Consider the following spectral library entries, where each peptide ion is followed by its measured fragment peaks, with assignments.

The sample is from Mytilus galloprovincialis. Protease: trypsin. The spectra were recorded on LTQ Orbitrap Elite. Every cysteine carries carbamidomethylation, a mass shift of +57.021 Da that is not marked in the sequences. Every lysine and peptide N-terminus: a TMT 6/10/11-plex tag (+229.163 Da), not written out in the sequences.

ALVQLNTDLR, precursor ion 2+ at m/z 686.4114
110.07	7	?
116.07	3	?
156.11	4	?
158.09	9	y1-NH3
173.15	3	?
175.12	43	y1
185.13	3	?
186.15	6	?
188.16	5	?
197.13	3	?
201.12	9	?
214.16	3	?
216.10	4	internal NT
228.13	11	internal VQ
230.17	57	whole tag
251.25	40	?
253.17	3	?
253.25	41	?
255.25	48	?
255.26	41	?
257.26	33	?
257.27	20	?
259.26	27	?
261.27	31	?
271.18	12	y2-NH3
273.21	20	a1
288.20	100	y2
301.21	44	b1
331.12	3	internal NTD
341.22	4	internal LVQ
343.25	4	?
368.19	3	?
376.28	4	?
386.20	4	y3-NH3
386.30	13	a2
403.23	3	y3
414.29	40	b2
425.31	4	?
444.21	2	internal LNTD
485.36	6	a3
513.36	37	b3
519.34	2	?
530.39	4	?
601.30	3	y5-NH3
613.42	6	a4
618.32	3	y5
634.38	5	?
641.42	33	b4
705.41	5	?
731.40	4	y6
754.50	11	b5
818.49	5	?
859.46	9	y7
868.55	4	b6
958.53	6	y8
1071.61	9	y9
1084.62	5	b8
1085.61	4	?
1142.65	7	?
1199.66	5	?
1213.69	9	?
1214.69	24	?
1216.70	29	?
1371.80	12	?
Assignment confidence: 99%

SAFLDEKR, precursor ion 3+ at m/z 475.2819
110.07	2	?
112.09	2	imm(R-NH3)
116.07	3	?
120.08	16	imm(F)
158.09	6	y1-NH3
173.15	2	?
175.12	29	y1
186.15	3	?
188.16	3	?
230.17	44	whole tag
248.18	3	?
251.25	54	?
253.24	47	?
253.25	100	?
255.25	53	?
255.26	45	?
257.26	52	?
259.26	62	?
259.27	27	?
261.27	63	?
289.21	5	a1
317.20	10	b1
330.27	3	?
360.24	6	a2
374.25	2	?
376.27	5	?
388.24	23	b2
487.31	3	?
492.26	2	?
503.29	5	?
507.31	10	a3
515.35	5	y2-NH3
532.38	10	y2
535.31	26	b3
633.35	7	?
633.86	12	?
644.39	3	y3-NH3
648.39	3	b4
661.42	19	y3
716.41	3	?
755.51	2	?
759.42	7	y4-NH3
763.42	18	b5
789.50	2	?
790.51	5	?
792.52	5	?
872.51	4	y5-NH3
892.46	6	b6
909.48	3	?
1035.58	3	?
1040.54	2	?
1090.55	5	?
1096.56	4	?
1098.56	3	?
1107.58	10	?
1108.64	4	?
1109.58	6	?
1113.60	9	?
1115.60	12	?
1194.67	6	?
1248.68	3	?
1251.68	5	?
1267.71	4	?
1269.71	12	?
Assignment confidence: 99%

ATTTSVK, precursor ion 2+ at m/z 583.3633
173.15	5	?
176.16	1	?
185.09	1	?
186.15	7	?
188.16	4	?
203.10	2	?
220.15	1	?
222.16	2	?
229.17	1	?
230.17	62	whole tag
248.18	11	?
251.25	78	?
253.24	77	?
253.25	79	?
255.25	100	?
255.26	64	?
257.25	43	?
257.27	27	?
259.27	42	?
272.12	1	?
273.21	14	a1
301.21	15	b1
311.24	1	?
358.23	2	?
373.17	2	?
374.26	4	a2
376.28	19	y1
384.24	1	b2-H2O
402.25	12	b2
441.31	2	?
445.63	2	?
445.80	4	?
459.27	2	?
475.31	4	a3
475.34	6	y2
503.30	9	b3
560.32	2	?
561.35	1	?
562.38	12	y3
576.35	4	a4
586.34	2	b4-H2O
604.35	9	b4
647.35	2	?
663.38	3	?
663.43	7	y4
673.37	4	b5-H2O
691.38	15	b5
710.40	2	?
762.46	5	a6
764.47	8	y5
772.43	1	b6-H2O
790.45	7	b6
808.46	3	?
865.52	10	y6
936.56	4	?
949.56	1	?
965.56	2	?
966.56	4	?
989.90	2	?
992.57	3	?
1007.60	5	?
1008.59	9	?
1010.60	32	?
1165.72	24	precursor
Assignment confidence: 99%

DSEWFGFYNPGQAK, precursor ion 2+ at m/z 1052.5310
120.08	5	imm(F)
136.08	8	imm(Y)
159.09	3	imm(W)
173.15	3	?
188.16	4	?
230.17	37	whole tag
248.18	3	?
251.25	32	?
252.10	2	?
253.24	43	?
255.25	100	?
255.26	71	?
257.26	28	?
257.27	22	?
259.27	41	?
261.27	44	?
273.21	6	?
283.14	5	internal PGQ
345.20	17	b1
354.18	4	internal PGQA
376.28	12	y1
395.42	2	?
404.24	8	a2
432.23	9	b2
447.31	12	y2
533.28	16	a3
561.27	51	b3
574.33	2	?
575.37	6	y3
582.46	2	?
632.39	7	y4
678.21	2	?
678.69	2	?
704.92	2	?
719.36	18	a4
729.45	40	y5
747.35	26	b4
798.65	2	?
826.46	2	y6-NH3
843.49	9	y6
854.46	4	?
866.42	9	a5
894.42	12	b5
933.51	3	?
951.44	33	b6
1070.52	19	a7
1098.35	3	?
1098.51	20	b7
1105.73	3	?
1157.86	3	?
1233.58	3	a8
1243.09	3	?
1261.57	6	b8
1272.36	3	?
1282.93	3	?
1284.65	3	?
1323.14	4	?
1410.81	3	?
1533.71	3	?
1551.27	5	?
1622.50	3	?
1640.63	4	?
1652.98	4	?
1681.06	4	?
Assignment confidence: 99%